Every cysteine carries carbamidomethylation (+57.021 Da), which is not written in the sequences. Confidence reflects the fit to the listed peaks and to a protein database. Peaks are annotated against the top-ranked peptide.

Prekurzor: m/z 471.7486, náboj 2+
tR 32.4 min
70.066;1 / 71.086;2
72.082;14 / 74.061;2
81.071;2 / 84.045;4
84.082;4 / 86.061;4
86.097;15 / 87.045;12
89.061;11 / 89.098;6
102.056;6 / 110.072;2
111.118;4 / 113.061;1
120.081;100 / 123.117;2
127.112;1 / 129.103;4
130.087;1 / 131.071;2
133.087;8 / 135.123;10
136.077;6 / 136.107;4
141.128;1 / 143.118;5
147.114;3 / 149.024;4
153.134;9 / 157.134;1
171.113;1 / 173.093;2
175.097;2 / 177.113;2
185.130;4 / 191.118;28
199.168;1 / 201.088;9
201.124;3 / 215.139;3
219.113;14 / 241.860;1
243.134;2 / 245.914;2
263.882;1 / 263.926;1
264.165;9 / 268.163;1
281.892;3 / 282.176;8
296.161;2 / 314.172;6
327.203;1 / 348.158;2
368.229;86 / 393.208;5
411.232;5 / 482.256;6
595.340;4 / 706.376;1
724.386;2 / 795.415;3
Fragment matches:
y1+ +K[+6.0201]	153.134
y2+ +E	282.176
y4+ +AE	482.256
y5+ +L	595.340
y6+ +E	724.386
y7+ +A	795.415
b2+ +FA	219.113
b3+ +E	348.158
y1-H2O+	135.123
y1-NH3+	136.107
y2-H2O+	264.165
y3-H2O+	393.208
y6-H2O+	706.376
a2+	191.118
int. LA-CO	157.134
int. AE-CO	173.093
int. LA	185.130
int. AE	201.088
int. EL-CO	215.139
int. EL	243.134
int. AEL-H2O	296.161
int. AEL	314.172
imm E-H2O	84.045
imm L/I	86.097
imm E	102.056
imm F	120.081
Candidate sequences: {"FAELAEEK[+6.0201]": "99%"}
Modifications: a heavy SILAC label on K8
Chemical formula: C36[13C]6H65N9O15
Precursor mass error: +2.7 ppm
Bonds covered: 6 of 7
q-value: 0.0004
Protein's organism: Mus musculus
Residues whose order the peaks leave open: A5-E6

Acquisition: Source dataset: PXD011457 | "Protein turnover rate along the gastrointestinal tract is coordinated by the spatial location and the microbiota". The biological material was derived from Mus musculus. The proteins were cleaved with trypsin. How were the ions fragmented? By HCD.